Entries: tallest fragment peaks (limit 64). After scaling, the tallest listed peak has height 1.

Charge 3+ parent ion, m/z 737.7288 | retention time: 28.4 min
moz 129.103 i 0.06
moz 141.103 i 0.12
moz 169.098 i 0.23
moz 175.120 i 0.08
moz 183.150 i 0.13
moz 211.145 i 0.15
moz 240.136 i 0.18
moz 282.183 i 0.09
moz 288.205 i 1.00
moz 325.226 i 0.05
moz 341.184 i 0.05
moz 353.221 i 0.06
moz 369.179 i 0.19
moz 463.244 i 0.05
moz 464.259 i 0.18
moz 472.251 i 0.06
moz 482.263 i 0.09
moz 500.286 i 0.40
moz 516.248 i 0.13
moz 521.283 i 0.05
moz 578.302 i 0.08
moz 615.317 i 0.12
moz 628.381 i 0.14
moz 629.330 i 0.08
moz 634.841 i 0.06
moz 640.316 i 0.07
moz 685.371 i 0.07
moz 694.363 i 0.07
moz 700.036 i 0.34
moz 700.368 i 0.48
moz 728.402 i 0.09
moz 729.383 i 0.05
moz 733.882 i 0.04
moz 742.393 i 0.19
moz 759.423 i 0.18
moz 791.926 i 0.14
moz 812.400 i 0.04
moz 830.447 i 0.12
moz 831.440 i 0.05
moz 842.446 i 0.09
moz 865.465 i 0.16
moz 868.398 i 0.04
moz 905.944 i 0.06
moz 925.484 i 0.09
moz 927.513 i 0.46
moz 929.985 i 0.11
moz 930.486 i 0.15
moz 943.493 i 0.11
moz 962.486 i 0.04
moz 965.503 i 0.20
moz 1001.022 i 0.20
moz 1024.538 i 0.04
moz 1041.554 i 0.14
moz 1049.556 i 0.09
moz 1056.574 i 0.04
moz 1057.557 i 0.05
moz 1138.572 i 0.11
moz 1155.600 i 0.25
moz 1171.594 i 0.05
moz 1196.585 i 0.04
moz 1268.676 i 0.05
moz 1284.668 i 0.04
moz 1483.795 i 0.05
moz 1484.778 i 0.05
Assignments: 175.120: y1, 288.205: y2, 500.286: y4, 628.381: y5, 759.423: y6, 927.513: y8, 464.259: y8 2+, 1041.554: y9, 521.283: y9 2+, 1155.600: y10, 578.302: y10 2+, 1268.676: y11, 634.841: y11 2+, 685.371: y12 2+, 742.393: y13 2+, 791.926: y14 2+, 865.465: y15 2+, 929.985: y16 2+, 965.503: y17 2+, 1001.022: y18 2+, 1049.556: y19 2+, 700.036: y19 3+, 211.145: b2, 282.183: b3, 353.221: b4, 482.263: b5, 629.330: b6, 728.402: b7, 842.446: b8, 943.493: b9, 1056.574: b10, 1284.668: b12, 962.486: b18 2+, 1024.538: y9-NH3, 1138.572: y10-NH3, 733.882: y13-NH3 2+, 925.484: b9-H2O, 183.150: a2, 325.226: a4, 141.103: int. PA-CO, 169.098: int. PA, 240.136: int. PAA, 341.184: int. KPD, 369.179: int. PAAE, 516.248: int. PAAEF, 615.317: int. PAAEFV, 640.316: int. PAMKPD, 700.368: y19 3+ 13C, 930.486: y16 2+ 13C
Assignment: IPAAEFVNTINNPAMKPDIR
Reliability: 99%
PTMs: none
Elemental formula: C98H159N27O29S
Calculated monoisotopic mass: 2210.1518 Da
Precursor mass error: +5.8 ppm
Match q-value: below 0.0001
Protein match: Periplasmic oligopeptide-binding protein (DEACI_1014, A0A8S0WWL1)
Position in protein: 295-314
Taxon: Acididesulfobacillus acetoxydans
Measured neutral mass: 2210.165 Da
Order taken from the database: P13-A14, P17-D18

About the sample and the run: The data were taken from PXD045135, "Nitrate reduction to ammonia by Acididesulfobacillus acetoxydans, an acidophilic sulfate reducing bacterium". The material is from Acididesulfobacillus acetoxydans. The sample: strain: DSM 29876; material: cells; medium: anoxic basal medium with glycerol and yeast extract; time: mid-exponential phase; treatment: nitrate as electron acceptor (20 mM nitrate). Proteins were proteolysed with trypsin. MS2 spectra: HCD, acquired on Orbitrap Exploris 480.